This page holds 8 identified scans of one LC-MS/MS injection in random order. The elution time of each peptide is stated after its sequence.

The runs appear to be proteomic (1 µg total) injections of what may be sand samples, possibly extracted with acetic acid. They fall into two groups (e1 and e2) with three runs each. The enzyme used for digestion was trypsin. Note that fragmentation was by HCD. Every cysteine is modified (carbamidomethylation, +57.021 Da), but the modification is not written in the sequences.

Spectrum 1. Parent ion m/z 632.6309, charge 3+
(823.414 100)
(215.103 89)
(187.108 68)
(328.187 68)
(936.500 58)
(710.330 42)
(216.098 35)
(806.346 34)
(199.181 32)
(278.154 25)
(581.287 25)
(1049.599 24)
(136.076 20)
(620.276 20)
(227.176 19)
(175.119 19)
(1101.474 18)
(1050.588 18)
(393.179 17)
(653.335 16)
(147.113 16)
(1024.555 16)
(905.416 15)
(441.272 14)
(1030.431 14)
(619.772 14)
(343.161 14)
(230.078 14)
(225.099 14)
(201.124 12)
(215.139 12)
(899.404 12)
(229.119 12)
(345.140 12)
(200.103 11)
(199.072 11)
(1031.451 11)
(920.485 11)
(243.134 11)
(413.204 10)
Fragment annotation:
* 147.113 = y1
* 199.072 = b2-NH3
* 216.098 = b2
* 278.154 = y2
* 345.140 = b3
* 393.179 = y3
* 619.772 = y10++
* 620.276 = y10++ isotope
* 653.335 = y5
* 899.404 = y7
* 1030.431 = y8
* 1101.474 = y9
Top candidate: TNEIISHAMMDLFDMK (0.99)
Elution time: 77.4 minutes

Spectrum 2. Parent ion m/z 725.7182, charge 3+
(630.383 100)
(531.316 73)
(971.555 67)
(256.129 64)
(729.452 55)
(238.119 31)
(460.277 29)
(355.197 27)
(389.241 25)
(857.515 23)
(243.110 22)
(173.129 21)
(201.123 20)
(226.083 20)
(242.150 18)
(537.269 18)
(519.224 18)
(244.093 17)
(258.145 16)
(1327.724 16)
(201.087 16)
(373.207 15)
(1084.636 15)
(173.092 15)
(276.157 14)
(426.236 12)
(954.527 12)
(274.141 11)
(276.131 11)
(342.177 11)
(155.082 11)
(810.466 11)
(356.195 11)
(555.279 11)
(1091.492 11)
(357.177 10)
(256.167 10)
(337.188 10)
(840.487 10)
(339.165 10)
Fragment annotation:
* 155.082 = b2-H2O
* 173.092 = b2
* 173.129 = internal TV-CO
* 201.087 = internal AE
* 201.123 = internal TV
* 226.083 = internal NE-H2O
* 242.150 = internal VAA
* 243.110 = internal QN
* 244.093 = internal NE
* 256.129 = b3-H2O
* 256.167 = internal AAL
* 258.145 = y2-H2O
* 274.141 = b3
* 276.157 = y2
* 339.165 = internal NEL-H2O
* 342.177 = internal NQV
* 355.197 = b4-H2O
* 356.195 = internal LNQ
* 357.177 = internal NEL
* 373.207 = b4
* 389.241 = y3
* 426.236 = b5-H2O
* 460.277 = y4
* 519.224 = internal EFQN
* 531.316 = y5
* 555.279 = b6-H2O
* 630.383 = y6
* 729.452 = y7
* 840.487 = y8-NH3
* 857.515 = y8
* 954.527 = y9-NH3
* 971.555 = y9
* 1084.636 = y10
* 1091.492 = b10
* 1327.724 = y12
Top candidate: ATTVAEFQNELNQVVAALEK (0.99)
Elution time: 94.0 minutes

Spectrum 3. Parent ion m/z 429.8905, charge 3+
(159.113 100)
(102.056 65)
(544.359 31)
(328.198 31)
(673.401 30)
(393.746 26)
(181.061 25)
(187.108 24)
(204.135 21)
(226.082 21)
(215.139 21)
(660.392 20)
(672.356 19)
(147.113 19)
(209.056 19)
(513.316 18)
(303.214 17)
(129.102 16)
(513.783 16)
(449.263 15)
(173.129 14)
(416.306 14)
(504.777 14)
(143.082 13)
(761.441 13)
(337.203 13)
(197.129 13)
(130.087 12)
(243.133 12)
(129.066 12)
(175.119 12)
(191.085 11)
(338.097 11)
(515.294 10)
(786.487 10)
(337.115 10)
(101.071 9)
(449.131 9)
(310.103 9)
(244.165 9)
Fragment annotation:
* 101.071 = imm Q
* 102.056 = a1
* 129.102 = y1-H2O
* 130.087 = y1-NH3
* 147.113 = y1
* 215.139 = internal EL-CO
* 226.082 = b2-H2O
* 243.133 = internal EL
* 303.214 = y2
* 328.198 = y5-H2O++
* 337.203 = y5++
* 393.746 = y6++
* 416.306 = y3
* 449.263 = y7-H2O++
* 513.783 = y8-H2O++
* 544.359 = y4
* 673.401 = y5
* 786.487 = y6
Top candidate: ENEELEQIRK (0.99)
Elution time: 18.4 minutes

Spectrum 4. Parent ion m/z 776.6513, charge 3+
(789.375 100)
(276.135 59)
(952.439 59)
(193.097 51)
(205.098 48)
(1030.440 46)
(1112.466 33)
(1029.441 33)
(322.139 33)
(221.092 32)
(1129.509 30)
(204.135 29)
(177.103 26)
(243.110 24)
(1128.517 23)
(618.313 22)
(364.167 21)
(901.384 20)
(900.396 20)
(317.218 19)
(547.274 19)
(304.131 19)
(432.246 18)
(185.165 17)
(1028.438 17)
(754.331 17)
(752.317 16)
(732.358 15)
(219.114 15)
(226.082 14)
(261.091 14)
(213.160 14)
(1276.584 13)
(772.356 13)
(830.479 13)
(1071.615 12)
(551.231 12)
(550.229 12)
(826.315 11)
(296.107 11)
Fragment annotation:
* 193.097 = a2
* 204.135 = y2
* 221.092 = b2
* 243.110 = internal NQ
* 261.091 = internal ME
* 304.131 = b3-H2O
* 317.218 = y3
* 322.139 = b3
* 432.246 = y4
* 547.274 = y5
* 618.313 = y6
* 732.358 = y7
* 772.356 = y8-NH3
* 789.375 = y8
* 826.315 = b7-NH3
* 952.439 = y9
* 1112.466 = y10
Top candidate: GYTMENFMNQCYGNADDLGK (0.99)
Elution time: 59.3 minutes

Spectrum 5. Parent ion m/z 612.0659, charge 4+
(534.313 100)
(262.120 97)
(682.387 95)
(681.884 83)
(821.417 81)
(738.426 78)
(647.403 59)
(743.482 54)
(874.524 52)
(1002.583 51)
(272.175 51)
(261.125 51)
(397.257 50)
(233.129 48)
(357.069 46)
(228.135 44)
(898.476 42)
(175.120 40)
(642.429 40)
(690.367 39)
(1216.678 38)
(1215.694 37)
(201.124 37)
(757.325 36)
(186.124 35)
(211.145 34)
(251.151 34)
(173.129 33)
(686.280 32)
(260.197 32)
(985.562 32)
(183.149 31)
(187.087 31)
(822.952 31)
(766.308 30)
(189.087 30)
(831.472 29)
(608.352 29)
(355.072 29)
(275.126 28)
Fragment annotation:
* 189.087 = a2
* 260.197 = y2
* 397.257 = y3
* 534.313 = y4
* 608.352 = y10++
* 647.403 = y5
* 681.884 = y11++
* 682.387 = y11++ isotope
* 738.426 = y12++
* 766.308 = b7-H2O
* 822.952 = y13-NH3++
* 831.472 = y13++
* 874.524 = y7
* 985.562 = y8-NH3
* 1002.583 = y8
* 1215.694 = y10
Top candidate: TDGYSPYWIFNVQNILHHLK (0.99)
Elution time: 83.1 minutes

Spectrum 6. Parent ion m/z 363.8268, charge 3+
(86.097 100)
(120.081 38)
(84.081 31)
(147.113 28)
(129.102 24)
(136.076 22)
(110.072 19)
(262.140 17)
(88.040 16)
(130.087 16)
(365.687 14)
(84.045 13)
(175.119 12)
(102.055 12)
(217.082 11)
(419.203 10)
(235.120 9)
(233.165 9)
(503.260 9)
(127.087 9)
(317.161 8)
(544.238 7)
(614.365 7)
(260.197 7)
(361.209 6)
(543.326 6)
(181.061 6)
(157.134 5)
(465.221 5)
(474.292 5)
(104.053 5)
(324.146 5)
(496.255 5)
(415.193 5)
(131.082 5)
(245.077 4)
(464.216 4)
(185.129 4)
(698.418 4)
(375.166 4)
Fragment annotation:
* 84.045 = imm E-H2O
* 84.081 = imm K-NH3
* 88.040 = a1
* 102.055 = imm E
* 110.072 = imm H
* 129.102 = y1-H2O
* 130.087 = y1-NH3
* 136.076 = imm Y
* 147.113 = y1
* 217.082 = a2
* 245.077 = b2
* 317.161 = y4++
* 365.687 = y5++
* 496.255 = y3
Top candidate: DEDPHWYK (0.99)
Elution time: 22.4 minutes

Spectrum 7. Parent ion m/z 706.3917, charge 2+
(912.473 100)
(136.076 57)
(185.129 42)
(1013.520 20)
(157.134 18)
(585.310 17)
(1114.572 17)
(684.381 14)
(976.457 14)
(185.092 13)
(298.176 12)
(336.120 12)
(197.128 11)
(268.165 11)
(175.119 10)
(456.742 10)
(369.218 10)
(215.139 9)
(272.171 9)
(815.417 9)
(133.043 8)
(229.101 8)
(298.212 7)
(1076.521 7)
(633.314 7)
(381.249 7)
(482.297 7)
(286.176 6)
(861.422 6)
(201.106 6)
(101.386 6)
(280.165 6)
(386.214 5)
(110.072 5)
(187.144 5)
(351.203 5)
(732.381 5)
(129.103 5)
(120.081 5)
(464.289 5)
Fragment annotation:
* 157.134 = a2
* 175.119 = y1
* 185.129 = b2
* 187.144 = internal LT-CO
* 197.128 = internal LT-H2O
* 201.106 = internal PM-CO
* 215.139 = internal LT
* 229.101 = internal PM
* 268.165 = internal ALT-H2O
* 272.171 = y2
* 286.176 = internal ALT
* 298.212 = b3
* 381.249 = b4-H2O
* 386.214 = y3
* 456.742 = y8++
* 482.297 = b5-H2O
* 585.310 = y5
* 684.381 = y6
* 815.417 = y7
* 912.473 = y8
* 1013.520 = y9
* 1114.572 = y10
Top candidate: LALTTPMVAQNPR (0.99)
Elution time: 39.9 minutes

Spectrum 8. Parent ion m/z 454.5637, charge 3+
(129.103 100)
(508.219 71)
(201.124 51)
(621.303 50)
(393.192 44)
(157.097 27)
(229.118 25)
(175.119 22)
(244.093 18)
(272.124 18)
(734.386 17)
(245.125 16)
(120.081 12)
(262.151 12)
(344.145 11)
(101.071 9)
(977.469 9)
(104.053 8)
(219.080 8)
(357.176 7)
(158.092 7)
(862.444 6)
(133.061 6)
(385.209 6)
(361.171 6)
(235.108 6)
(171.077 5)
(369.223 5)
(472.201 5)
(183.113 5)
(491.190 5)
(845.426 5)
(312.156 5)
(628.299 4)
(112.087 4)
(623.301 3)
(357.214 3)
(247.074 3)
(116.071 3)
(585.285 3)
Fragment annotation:
* 101.071 = imm Q
* 104.053 = imm M
* 112.087 = imm R-NH3
* 129.103 = a2
* 157.097 = b2
* 158.092 = y1-NH3
* 175.119 = y1
* 201.124 = internal DL-CO
* 219.080 = internal MS
* 229.118 = internal DL
* 244.093 = internal DQ
* 245.125 = y2-NH3
* 247.074 = internal DM
* 262.151 = y2
* 272.124 = b3
* 344.145 = internal DLD
* 357.176 = internal LDQ
* 357.214 = a4
* 385.209 = b4
* 393.192 = y3
* 472.201 = internal DLDQ
* 491.190 = y4-NH3
* 508.219 = y4
* 621.303 = y5
* 628.299 = b6
* 734.386 = y6
* 845.426 = y7-NH3
* 862.444 = y7
* 977.469 = y8
Top candidate: GVDLDQLLDMSR (0.99)
Elution time: 68.9 minutes